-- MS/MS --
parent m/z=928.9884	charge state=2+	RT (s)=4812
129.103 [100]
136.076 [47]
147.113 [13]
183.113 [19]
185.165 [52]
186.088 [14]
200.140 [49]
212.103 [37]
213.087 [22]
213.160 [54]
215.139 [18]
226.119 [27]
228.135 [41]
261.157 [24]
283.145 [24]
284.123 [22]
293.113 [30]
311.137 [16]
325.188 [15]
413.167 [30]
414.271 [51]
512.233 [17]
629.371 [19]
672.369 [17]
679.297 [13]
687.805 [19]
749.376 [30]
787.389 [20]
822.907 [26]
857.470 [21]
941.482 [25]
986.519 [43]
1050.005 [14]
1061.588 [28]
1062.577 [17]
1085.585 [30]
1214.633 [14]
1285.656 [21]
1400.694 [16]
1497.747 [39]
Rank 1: VIFPDAEVEDITNPGLK, probability 99%
Mods: none
Chemical formula: C84H133N19O28
Mass error: +3.0 ppm
Matched intensity: 53%
Source protein: Mitochondrial tRNA methylthiotransferase CDK5RAP1 (Cdk5rap1, Q8BTW8)
Protein's organism: Mus musculus
Order not fixed by the main ion series: V1-I2, D10-I11, T12-N13, P14-L16
Fragment assignments: y1+ 147.113; y4+ 414.271; y6+ 629.371; y8+ 857.470; y9+ 986.519; y10+ 1085.585; y11+ 1214.633; y12+ 1285.656; y13+ 1400.694; y14+ 1497.747; y14++ 749.376; y15++ 822.907; b2+ 213.160; y1-H2O+ 129.103; a2+ 185.165; internal PDA 284.123; internal PDAE 413.167; internal PDAEV 512.233

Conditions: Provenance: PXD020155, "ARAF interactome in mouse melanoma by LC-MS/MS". In terms of species, the sample is from Mus musculus. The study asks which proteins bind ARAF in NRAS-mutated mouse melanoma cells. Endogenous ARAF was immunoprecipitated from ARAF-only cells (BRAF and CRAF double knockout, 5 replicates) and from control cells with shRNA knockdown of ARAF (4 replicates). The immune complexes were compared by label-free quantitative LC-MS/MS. Sample details: strain: NRAS-mutated mouse melanoma cells; material: cultured melanoma cells; medium: HAM F-12 with 10% fetal bovine serum; extract: anti-ARAF immunoprecipitation, on-bead tryptic digest. Digested with trypsin. Fragmentation was carried out by HCD, with Q Exactive HF-X as the instrument.